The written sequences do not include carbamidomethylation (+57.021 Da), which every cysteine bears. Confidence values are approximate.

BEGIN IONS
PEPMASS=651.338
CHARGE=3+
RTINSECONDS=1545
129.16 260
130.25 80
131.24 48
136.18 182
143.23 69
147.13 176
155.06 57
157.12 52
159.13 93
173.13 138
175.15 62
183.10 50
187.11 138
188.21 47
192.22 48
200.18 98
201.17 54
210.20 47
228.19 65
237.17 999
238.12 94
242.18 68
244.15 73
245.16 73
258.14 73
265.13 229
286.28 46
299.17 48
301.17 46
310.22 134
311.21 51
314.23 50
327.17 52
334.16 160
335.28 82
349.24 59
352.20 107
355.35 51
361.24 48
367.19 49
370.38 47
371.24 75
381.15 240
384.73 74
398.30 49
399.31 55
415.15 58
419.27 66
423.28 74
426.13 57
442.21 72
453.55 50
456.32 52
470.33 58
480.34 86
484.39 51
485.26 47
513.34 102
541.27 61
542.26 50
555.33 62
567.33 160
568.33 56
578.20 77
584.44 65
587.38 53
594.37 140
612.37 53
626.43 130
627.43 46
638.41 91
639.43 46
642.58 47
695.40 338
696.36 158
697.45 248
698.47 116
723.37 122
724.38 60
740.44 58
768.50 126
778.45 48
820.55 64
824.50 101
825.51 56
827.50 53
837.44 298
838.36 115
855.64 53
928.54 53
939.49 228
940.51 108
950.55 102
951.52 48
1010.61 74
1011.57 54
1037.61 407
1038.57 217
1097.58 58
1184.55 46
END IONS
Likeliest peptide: LKELAAAASSADEGASVAYK
Confidence: 99%
Lower-ranked matches: none found
Modified residues: none | Theoretical neutral mass: 1950.9898 Da | Share of listed intensity explained: 40% | Backbone bonds with an ion: 18 of 19 | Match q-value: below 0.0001 | Protein: DUF406 domain-containing protein (yiiS, A0A9Q6ZAS1) | Location: 47-66 | Measured neutral mass: 1950.992 Da | Order not shown by the fragments: L1-K2
Assigned peaks: 129.16 (y1-H2O) | 136.18 (immonium Y) | 147.13 (y1) | 242.18 (b2) | 310.22 (y2) | 371.24 (b3) | 381.15 (y3) | 480.34 (y4) | 484.39 (b4) | 555.33 (b5) | 567.33 (y5) | 568.33 (y5+i) | 626.43 (b6) | 627.43 (b6+i) | 638.41 (y6) | 639.43 (y6+i) | 695.40 (y7) | 696.36 (y7+i) | 697.45 (b7) | 698.47 (b7+i) | 768.50 (b8) | 824.50 (y8) | 825.51 (y8+i) | 837.44 (b9-H2O) | 838.36 (b9-H2O+i) | 855.64 (b9) | 939.49 (y9) | 940.51 (y9+i) | 1010.61 (y10) | 1011.57 (y10+i) | 1097.58 (y11) | 1184.55 (y12)

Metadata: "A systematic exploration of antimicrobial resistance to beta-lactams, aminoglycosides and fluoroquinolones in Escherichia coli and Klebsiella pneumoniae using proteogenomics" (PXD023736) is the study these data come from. Origin (species): Escherichia coli. The protein sample was treated with trypsin for digestion. How were the spectra acquired? On Orbitrap Fusion Lumos, using HCD. Fragment tolerance: 0.5 m/z.